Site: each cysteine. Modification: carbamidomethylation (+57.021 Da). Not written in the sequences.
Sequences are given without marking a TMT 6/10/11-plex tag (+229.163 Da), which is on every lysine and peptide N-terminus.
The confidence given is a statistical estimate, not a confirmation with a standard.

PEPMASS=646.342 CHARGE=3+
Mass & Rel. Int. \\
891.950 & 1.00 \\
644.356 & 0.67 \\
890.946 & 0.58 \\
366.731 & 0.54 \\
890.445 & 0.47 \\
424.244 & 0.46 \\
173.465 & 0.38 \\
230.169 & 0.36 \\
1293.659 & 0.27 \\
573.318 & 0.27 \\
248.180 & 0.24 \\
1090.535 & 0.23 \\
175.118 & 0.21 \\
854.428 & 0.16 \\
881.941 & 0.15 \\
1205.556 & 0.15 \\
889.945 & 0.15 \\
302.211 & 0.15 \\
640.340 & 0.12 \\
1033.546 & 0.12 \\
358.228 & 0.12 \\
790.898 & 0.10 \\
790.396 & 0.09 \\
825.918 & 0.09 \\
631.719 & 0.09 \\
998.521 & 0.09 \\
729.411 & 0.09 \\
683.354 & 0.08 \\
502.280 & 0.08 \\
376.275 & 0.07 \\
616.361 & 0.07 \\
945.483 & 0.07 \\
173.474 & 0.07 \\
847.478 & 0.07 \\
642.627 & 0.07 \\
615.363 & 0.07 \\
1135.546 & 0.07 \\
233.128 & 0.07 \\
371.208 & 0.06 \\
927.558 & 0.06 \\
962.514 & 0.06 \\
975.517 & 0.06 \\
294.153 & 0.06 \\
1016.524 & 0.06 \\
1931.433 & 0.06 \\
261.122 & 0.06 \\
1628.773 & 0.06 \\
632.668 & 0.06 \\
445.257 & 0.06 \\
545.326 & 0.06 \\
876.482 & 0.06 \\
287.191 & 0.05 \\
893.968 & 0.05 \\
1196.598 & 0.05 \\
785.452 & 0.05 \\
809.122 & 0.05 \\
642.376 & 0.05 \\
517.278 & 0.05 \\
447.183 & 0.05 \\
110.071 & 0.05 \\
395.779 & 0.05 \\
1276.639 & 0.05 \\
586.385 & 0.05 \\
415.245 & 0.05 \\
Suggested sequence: GASGAAPYADDEAKR [99%]
Modifications: only the fixed ones
Molecular formula: C77[13C]8H135N21[15N]2O28
Calculated mass: 1936.0056 Da
Share of listed intensity explained: 54%
Backbone bonds with an ion: 13 of 14
Organism: Chaetomium thermophilum
Observed mass: 1936.004 Da
Residues the ladder does not order: A13-K14
Matched peaks:
* 175.12 = y1
* 230.17 = whole tag
* 233.13 = PY-28 internal
* 261.12 = PY internal
* 287.19 = b1
* 302.21 = y3^2
* 358.23 = b2
* 366.73 = y4^2
* 424.24 = y5^2
* 445.26 = b3
* 447.18 = PYAD internal
* 502.28 = b4
* 517.28 = y7^2
* 545.33 = a5
* 573.32 = b5
* 586.39 = y3-17
* 616.36 = a6
* 640.34 = precursor-18^3
* 644.36 = b6
* 790.40 = y13^2
* 790.90 = y13^2 M+1
* 825.92 = y14^2
* 847.48 = y5
* 881.94 = b14^2
* 945.48 = y6-17
* 962.51 = y6
* 975.52 = b9
* 1016.52 = y7-17
* 1033.55 = y7
* 1090.54 = b10
* 1196.60 = y8
* 1205.56 = b11
* 1276.64 = y9-17
* 1293.66 = y9

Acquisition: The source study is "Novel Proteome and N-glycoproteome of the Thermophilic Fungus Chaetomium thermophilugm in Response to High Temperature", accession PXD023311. Sample organism: Thermochaetoides thermophila. Sample details: strain: CGMCC 3.17990; material: mycelium; medium: CCM medium; time: 3 days growth; temperature: 30, 50 and 55 °C mixed in one TMT set; fraction: 7. Protease for the digest: trypsin. Instrument: Q Exactive Plus, HCD.